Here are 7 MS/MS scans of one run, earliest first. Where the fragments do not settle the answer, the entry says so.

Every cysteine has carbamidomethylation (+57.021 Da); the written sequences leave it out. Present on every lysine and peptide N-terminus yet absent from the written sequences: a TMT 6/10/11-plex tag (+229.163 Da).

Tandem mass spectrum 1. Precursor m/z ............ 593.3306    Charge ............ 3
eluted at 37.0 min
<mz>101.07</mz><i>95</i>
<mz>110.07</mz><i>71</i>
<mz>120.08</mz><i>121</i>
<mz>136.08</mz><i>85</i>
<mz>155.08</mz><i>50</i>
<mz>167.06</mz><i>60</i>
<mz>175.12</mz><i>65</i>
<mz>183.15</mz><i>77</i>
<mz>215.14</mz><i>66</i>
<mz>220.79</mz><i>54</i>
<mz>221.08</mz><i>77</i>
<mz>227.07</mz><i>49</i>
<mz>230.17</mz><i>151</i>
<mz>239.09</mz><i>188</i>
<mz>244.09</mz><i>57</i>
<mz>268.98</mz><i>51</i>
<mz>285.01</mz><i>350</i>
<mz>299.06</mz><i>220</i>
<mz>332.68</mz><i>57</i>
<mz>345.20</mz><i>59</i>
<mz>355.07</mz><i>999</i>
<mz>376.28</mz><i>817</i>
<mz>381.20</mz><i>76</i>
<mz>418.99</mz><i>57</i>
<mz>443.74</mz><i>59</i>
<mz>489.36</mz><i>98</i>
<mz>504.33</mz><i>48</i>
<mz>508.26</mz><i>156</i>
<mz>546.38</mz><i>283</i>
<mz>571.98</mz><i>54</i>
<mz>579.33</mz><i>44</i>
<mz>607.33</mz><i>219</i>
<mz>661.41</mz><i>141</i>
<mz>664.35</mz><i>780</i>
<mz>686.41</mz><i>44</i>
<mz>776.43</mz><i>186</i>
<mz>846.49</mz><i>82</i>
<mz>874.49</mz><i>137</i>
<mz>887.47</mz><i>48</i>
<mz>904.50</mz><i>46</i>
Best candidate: DYVGPLQDDGIK (99%)
Modified residues: only the fixed ones | Molecular formula: C74[13C]8H130N16[15N]2O25 | Bonds covered: 10 of 11
Fragment assignments: 376.28 y(1), 664.35 b(4), 546.38 y(3), 607.33 b(3), 776.43 y(5), 508.26 b(2), 230.17 whole tag, 661.41 y(4), 874.49 b(6), 489.36 y(2), 101.07 imm(Q), 136.08 imm(Y), 846.49 a(6), 443.74 y(6)-H2O²⁺, 345.20 b(1), 244.09 internal QD, 155.08 internal GP, 887.47 y(6)-NH3, 904.50 y(6), 579.33 a(3)

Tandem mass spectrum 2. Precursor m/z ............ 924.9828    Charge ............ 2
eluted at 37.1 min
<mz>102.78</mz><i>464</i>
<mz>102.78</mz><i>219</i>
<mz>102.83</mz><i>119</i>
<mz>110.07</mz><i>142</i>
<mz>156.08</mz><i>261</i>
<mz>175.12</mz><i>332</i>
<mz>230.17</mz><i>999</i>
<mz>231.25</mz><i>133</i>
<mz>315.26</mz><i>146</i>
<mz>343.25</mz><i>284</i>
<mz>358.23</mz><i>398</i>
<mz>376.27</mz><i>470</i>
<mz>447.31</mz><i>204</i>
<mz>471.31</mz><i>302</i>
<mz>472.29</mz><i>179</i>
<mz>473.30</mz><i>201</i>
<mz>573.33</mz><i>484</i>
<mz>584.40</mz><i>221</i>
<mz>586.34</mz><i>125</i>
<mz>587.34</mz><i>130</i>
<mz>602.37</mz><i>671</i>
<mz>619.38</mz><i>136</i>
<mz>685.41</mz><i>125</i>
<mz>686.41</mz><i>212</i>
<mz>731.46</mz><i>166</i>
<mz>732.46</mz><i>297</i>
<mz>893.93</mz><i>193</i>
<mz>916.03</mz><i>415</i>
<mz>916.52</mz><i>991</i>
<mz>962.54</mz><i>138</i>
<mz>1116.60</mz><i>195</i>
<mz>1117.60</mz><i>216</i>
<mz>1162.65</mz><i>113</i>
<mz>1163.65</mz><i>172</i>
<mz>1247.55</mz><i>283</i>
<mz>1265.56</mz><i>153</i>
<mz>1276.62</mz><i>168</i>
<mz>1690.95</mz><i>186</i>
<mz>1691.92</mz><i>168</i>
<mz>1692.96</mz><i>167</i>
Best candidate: QLLGCTAMGDAVVER (90%)
Modified residues: only the fixed ones | Molecular formula: C74[13C]4H134N21[15N]O25S2 | Bonds covered: 5 of 14
Fragment assignments: 230.17 whole tag, 573.33 y(5), 358.23 b(1), 175.12 y(1), 471.31 b(2), 1247.55 y(12)-H2O, 584.40 b(3), 1276.62 b(10), 1265.56 y(12)

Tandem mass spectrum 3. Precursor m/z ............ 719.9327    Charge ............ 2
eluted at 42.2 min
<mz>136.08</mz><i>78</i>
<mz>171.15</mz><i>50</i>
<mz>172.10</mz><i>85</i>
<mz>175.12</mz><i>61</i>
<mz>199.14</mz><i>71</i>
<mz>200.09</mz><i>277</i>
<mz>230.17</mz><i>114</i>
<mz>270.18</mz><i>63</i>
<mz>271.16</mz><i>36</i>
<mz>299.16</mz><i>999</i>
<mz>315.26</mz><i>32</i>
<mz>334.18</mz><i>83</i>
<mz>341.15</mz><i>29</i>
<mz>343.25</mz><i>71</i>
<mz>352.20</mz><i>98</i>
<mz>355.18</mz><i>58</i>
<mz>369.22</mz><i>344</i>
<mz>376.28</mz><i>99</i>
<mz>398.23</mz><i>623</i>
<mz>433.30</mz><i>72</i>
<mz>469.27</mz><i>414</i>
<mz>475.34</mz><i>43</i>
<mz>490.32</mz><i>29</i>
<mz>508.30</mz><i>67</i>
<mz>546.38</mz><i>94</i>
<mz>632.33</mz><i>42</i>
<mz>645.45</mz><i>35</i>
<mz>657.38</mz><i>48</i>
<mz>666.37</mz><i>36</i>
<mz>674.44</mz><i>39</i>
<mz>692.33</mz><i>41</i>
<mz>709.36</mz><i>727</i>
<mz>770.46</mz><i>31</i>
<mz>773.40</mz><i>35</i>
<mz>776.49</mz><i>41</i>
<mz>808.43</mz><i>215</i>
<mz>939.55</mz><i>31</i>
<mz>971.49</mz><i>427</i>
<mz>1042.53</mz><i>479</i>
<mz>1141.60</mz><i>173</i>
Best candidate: LFLETTEK (90%)
Modified residues: only the fixed ones | Molecular formula: C61[13C]8H113N11[15N]2O19 | Bonds covered: 3 of 7
Fragment assignments: 230.17 whole tag, 376.28 y(1), 343.25 b(1), 315.26 a(1), 490.32 b(2)

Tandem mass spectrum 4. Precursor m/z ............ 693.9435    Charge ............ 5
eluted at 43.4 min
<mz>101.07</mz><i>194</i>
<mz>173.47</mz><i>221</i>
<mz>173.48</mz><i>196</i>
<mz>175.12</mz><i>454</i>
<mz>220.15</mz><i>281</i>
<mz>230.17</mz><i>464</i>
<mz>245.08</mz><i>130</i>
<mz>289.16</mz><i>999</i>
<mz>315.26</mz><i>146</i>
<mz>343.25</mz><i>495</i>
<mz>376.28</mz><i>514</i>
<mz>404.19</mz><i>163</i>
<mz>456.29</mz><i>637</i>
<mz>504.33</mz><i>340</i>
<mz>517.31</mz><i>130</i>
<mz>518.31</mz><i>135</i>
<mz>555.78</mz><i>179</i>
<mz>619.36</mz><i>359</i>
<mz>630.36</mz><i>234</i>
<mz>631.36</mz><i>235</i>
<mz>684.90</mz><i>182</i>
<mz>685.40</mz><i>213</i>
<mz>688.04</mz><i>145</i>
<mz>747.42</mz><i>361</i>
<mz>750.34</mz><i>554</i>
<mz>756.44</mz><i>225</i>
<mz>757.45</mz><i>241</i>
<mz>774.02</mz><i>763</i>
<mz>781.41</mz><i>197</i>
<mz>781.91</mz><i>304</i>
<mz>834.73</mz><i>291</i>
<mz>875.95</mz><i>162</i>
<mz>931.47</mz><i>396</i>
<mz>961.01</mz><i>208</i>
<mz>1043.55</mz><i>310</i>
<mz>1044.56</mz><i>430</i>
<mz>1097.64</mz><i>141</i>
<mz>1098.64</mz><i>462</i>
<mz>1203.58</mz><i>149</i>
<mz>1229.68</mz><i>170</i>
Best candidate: M[+15.9949]EPLRDDMWAYHTELDALSQAGADQK (35%); MEPLRDDM[+15.9949]WAYHTELDALSQAGADQK (20%)
Positional isomers that this scan does not fully resolve.
Fragment assignments (first sequence): 774.02 b(17)³⁺, 750.34 b(16)³⁺, 376.28 y(1), 230.17 whole tag, 747.42 y(5), 619.36 y(3), 504.33 y(2), 101.07 imm(Q)
Probably co-isolated: GIQIDLLDGGR (2+, m/z 693.40): 175.12 y(1), 289.16 y(3), 404.19 y(4), 630.36 y(6), 756.44 b(5), 1097.64 b(8)

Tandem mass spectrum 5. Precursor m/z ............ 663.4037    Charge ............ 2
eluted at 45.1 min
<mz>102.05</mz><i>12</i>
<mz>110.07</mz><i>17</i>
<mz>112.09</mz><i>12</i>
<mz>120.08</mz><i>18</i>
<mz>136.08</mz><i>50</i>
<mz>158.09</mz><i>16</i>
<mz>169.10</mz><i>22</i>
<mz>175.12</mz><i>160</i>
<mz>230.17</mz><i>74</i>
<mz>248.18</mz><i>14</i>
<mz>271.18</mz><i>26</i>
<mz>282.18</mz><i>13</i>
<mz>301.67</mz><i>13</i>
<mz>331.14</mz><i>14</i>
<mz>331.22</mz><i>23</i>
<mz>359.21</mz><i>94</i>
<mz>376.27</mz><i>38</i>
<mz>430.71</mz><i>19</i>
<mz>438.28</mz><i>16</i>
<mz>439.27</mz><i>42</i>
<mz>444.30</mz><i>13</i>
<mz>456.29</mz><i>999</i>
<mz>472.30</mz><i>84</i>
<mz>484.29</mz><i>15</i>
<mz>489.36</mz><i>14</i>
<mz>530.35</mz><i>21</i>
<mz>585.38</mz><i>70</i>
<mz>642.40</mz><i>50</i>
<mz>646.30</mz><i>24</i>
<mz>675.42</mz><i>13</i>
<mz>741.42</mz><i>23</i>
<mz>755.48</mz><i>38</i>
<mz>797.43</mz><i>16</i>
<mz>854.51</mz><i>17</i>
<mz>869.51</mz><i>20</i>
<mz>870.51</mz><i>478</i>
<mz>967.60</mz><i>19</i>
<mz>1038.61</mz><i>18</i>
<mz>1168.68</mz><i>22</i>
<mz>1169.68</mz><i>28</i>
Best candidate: ELLGIDPALR (99%)
Modified residues: only the fixed ones | Molecular formula: C57[13C]4H105N14[15N]O17 | Bonds covered: 8 of 9
Fragment assignments: 456.29 y(4), 870.51 b(6), 175.12 y(1), 359.21 b(1), 472.30 b(2), 230.17 whole tag, 585.38 b(3), 642.40 b(4), 439.27 y(4)-NH3, 755.48 b(5), 271.18 y(2)-NH3, 741.42 y(7), 331.22 a(1), 169.10 internal PA, 967.60 y(9), 1038.61 b(8), 854.51 y(8), 438.28 y(4)-H2O, 158.09 y(1)-NH3, 282.18 internal PAL, 444.30 a(2), 112.09 imm(R-NH3), 102.05 imm(E)

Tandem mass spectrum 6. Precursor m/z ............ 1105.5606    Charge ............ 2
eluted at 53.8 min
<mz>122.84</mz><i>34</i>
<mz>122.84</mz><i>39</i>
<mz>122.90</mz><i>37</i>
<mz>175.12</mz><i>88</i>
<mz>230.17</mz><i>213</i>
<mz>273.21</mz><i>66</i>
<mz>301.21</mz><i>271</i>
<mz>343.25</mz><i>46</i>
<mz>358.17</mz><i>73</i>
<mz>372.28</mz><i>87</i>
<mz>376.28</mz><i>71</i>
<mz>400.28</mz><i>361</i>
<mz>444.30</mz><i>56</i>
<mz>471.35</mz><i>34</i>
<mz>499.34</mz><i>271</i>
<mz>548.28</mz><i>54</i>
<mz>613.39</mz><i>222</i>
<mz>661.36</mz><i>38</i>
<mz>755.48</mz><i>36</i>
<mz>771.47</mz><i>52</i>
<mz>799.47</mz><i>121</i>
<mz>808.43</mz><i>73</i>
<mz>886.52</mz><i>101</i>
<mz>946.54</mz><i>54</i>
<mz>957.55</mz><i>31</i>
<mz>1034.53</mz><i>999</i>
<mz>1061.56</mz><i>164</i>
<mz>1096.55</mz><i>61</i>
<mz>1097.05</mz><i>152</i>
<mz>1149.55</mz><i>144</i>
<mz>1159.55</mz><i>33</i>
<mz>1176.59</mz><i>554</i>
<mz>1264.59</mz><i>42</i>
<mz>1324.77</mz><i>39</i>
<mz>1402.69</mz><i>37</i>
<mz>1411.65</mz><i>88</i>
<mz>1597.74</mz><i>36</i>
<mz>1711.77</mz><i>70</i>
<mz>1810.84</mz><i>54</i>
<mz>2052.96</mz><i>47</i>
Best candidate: AVVNWFDDPEFLGSTQR (99%)
Modified residues: only the fixed ones | Molecular formula: C98[13C]4H149N24[15N]O30 | Bonds covered: 12 of 16
Fragment assignments: 1034.53 y(9), 1176.59 b(8), 400.28 b(2), 499.34 b(3), 301.21 b(1), 613.39 b(4), 230.17 whole tag, 1061.56 b(7), 1097.05 p-NH3²⁺, 1149.55 y(10), 799.47 b(5), 1411.65 y(12), 175.12 y(1), 372.28 a(2), 808.43 y(7), 1711.77 y(14), 273.21 a(1), 1096.55 p-H2O²⁺, 548.28 y(5), 1810.84 y(15), 946.54 b(6), 771.47 a(5), 1264.59 y(11), 661.36 y(6), 1402.69 b(10), 1597.74 y(13), 471.35 a(3)

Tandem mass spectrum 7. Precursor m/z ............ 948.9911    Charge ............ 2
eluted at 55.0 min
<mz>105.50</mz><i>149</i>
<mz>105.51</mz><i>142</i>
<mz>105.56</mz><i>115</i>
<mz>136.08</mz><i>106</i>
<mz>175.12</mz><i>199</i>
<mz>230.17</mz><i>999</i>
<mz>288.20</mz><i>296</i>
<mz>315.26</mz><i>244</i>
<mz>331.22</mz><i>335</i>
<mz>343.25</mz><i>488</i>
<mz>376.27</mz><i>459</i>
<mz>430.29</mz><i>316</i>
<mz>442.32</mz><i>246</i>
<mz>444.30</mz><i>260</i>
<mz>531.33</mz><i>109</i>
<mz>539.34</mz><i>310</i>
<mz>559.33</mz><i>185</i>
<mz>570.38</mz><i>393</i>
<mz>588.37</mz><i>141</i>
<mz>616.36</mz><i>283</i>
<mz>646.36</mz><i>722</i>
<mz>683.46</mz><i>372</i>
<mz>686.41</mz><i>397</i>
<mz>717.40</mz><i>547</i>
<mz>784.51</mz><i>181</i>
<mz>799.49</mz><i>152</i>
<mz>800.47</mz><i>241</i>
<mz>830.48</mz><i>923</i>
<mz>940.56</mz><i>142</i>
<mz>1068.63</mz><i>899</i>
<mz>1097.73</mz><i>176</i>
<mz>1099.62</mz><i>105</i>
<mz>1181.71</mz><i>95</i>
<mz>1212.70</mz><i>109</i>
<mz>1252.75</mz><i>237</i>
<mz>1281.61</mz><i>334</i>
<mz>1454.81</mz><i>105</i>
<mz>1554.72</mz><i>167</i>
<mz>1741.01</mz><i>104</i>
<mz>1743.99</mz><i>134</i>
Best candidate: ISWPGEFFSAEEIR (90%)
Modified residues: only the fixed ones | Molecular formula: C86[13C]4H130N19[15N]O25 | Bonds covered: 5 of 13
Fragment assignments: 230.17 whole tag, 343.25 b(1), 1281.61 y(11), 430.29 b(2), 288.20 y(2), 616.36 b(3), 315.26 a(1), 175.12 y(1), 1554.72 y(13), 588.37 a(3)
Probably co-isolated: TLSDALPTAIFYK (2+, m/z 949.56): 376.27 y(1), 444.30 b(2), 531.33 b(3), 539.34 y(2), 646.36 b(4), 686.41 y(3), 717.40 b(5), 799.49 y(4), 830.48 b(6), 1068.63 y(7), 1099.62 b(9), 1181.71 y(8), 1212.70 b(10), 1252.75 y(9), 1454.81 y(11)

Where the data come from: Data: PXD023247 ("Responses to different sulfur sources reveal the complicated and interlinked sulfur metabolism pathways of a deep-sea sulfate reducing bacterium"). Biological source: Oceanidesulfovibrio marinus. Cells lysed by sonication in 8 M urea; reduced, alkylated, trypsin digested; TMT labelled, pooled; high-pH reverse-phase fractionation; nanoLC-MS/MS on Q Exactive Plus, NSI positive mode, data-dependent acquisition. Sample details: run type: fraction series; strain: CS1; material: cells. Protein digestion was performed with trypsin. The instrument in this experiment was Q Exactive Plus; ions were fragmented by HCD.